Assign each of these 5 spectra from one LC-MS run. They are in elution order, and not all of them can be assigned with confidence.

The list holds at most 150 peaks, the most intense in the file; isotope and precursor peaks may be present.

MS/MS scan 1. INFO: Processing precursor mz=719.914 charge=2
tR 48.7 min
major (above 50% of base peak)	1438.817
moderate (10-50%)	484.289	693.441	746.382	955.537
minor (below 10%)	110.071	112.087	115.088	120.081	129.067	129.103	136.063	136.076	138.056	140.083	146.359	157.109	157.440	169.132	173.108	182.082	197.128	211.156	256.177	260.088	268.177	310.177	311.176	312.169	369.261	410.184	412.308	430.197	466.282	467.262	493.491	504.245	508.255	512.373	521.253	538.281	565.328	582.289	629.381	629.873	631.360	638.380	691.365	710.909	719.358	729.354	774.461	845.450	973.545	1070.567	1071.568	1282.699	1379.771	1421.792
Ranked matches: {"RVLDFDVKRKY": "99%"}
Peak assignments:
112.087	imm. R-17
120.081	imm. F
136.076	imm. Y
182.082	y1
256.177	b2
310.177	y2
369.261	b3
466.282	y3
467.262	b4-17
484.289	b4
565.328	b9^2
629.381	b10^2
631.360	b5
693.441	y5
710.909	p-18^2
729.354	b6-17
746.382	b6
845.450	b7
955.537	y7
973.545	b8
1070.567	y8
1071.568	y8 13C
1438.817	p

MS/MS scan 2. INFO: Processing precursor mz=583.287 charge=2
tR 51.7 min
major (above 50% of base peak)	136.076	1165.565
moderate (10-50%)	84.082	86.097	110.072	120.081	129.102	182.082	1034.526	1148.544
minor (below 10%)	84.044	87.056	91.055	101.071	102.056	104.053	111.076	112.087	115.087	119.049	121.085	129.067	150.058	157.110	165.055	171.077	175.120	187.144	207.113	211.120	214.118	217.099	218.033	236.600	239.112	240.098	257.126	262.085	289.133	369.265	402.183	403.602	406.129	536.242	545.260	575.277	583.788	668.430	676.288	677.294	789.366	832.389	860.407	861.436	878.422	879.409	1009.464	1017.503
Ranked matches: none found

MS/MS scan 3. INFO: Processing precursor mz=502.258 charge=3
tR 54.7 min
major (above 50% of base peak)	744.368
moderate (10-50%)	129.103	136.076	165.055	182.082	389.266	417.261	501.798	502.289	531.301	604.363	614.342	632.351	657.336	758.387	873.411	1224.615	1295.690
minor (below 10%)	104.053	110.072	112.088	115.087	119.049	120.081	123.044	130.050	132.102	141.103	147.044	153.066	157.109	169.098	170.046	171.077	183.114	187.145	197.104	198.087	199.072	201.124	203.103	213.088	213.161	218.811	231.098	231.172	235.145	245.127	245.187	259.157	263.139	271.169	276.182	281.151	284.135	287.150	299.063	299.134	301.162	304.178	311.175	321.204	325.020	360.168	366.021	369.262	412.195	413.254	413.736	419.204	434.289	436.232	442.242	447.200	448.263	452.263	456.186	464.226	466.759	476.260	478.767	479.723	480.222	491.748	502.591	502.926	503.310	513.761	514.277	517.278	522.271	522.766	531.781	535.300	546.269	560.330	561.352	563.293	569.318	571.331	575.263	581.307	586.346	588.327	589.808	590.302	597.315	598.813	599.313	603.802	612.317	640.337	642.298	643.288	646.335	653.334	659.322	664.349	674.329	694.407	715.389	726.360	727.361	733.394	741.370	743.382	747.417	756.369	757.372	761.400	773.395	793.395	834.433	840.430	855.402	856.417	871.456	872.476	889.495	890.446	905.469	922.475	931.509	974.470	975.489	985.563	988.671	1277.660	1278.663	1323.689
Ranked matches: {"RFINTESGRYVY": "99%"}
Peak assignments:
112.088	imm. R-17
120.081	imm. F
136.076	imm. Y
182.082	y1
203.103	TE-28 internal
213.088	TE-18 internal
231.098	TE internal
263.139	y2-18
276.182	a2
281.151	y2
287.150	b2-17
301.162	SGR internal
304.178	b2
389.266	a3
417.261	b3
464.226	SGRY internal
476.260	GRYV internal
503.310	a4
514.277	b4-17
522.271	b9-18^2
522.766	b9-17^2
531.301	b4
603.802	b10-18^2
614.342	b5-18
632.351	b5
653.334	b11-18^2
657.336	y5
726.360	y6-18
743.382	b6-18
744.368	y6
761.400	b6
855.402	y7-18
873.411	y7
974.470	y8
1224.615	b10
1295.690	a11
1323.689	b11

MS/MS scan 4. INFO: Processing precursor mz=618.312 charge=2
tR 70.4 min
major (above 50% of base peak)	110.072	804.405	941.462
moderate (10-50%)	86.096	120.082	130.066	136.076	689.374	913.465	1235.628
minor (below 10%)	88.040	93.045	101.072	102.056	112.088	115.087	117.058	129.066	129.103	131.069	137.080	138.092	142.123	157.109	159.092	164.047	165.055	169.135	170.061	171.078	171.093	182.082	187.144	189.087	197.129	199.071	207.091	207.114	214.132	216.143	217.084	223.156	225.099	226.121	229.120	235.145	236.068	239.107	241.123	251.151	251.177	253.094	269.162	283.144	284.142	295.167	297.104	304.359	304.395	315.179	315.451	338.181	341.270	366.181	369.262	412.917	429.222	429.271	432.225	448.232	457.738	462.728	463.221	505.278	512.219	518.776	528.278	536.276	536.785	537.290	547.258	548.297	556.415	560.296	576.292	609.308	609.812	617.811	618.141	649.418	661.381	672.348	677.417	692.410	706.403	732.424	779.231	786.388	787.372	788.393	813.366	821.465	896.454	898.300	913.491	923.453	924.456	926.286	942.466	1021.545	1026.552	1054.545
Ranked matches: {"RSANFLDHLY": "99%"}
Peak assignments:
86.096	imm. L/I
88.040	imm. D
110.072	imm. H
112.088	imm. R-17
120.082	imm. F
136.076	imm. Y
137.080	imm. Y 13C
182.082	y1
216.143	a2
223.156	HL-28 internal
225.099	DH-28 internal
229.120	LD internal
251.151	HL internal
253.094	DH internal
295.167	y2
315.179	b3
366.181	LDH internal
429.222	b4
432.225	y3
518.776	b9-18^2
547.258	y4
548.297	a5
576.292	b5
609.308	p-18^2
661.381	a6
672.348	b6-17
689.374	b6
786.388	b7-18
787.372	b7-17
804.405	b7
913.465	a8
923.453	b8-18
924.456	b8-18 13C
941.462	b8
942.466	b8 13C
1026.552	a9
1054.545	b9
1235.628	p

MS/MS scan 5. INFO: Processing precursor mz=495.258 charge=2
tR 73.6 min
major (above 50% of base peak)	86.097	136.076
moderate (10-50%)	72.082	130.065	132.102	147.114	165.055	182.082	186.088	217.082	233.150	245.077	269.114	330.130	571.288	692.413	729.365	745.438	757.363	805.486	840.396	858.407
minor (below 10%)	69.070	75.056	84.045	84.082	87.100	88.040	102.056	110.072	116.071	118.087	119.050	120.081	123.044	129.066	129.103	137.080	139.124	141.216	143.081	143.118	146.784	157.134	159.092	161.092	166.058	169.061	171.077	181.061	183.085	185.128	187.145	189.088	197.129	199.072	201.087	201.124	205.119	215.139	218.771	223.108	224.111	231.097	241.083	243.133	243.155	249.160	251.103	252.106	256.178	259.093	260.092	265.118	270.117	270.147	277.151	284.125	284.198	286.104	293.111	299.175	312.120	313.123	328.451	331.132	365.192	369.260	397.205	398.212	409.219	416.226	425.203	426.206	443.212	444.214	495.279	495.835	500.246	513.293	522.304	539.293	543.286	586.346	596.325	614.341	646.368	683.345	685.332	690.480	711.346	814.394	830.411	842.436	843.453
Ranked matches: {"DEVRAWTI": "99%"}
Peak assignments:
72.082	imm. V
84.045	imm. E-18
86.097	imm. L/I
87.100	imm. L/I 13C
88.040	a1
102.056	imm. E
132.102	y1
159.092	imm. W
215.139	y2-18
217.082	a2
233.150	y2
245.077	b2
500.246	b4
513.293	VRAW internal
543.286	a5
571.288	b5
646.368	y5
729.365	a6
745.438	y6
757.363	b6
840.396	b7-18
858.407	b7

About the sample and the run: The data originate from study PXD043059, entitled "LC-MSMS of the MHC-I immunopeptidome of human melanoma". The specimen is from Homo sapiens. Experimental condition: extract: MHC class I immunoprecipitated peptides. Enzyme: none (no digestion step). Instrument | orbitrap.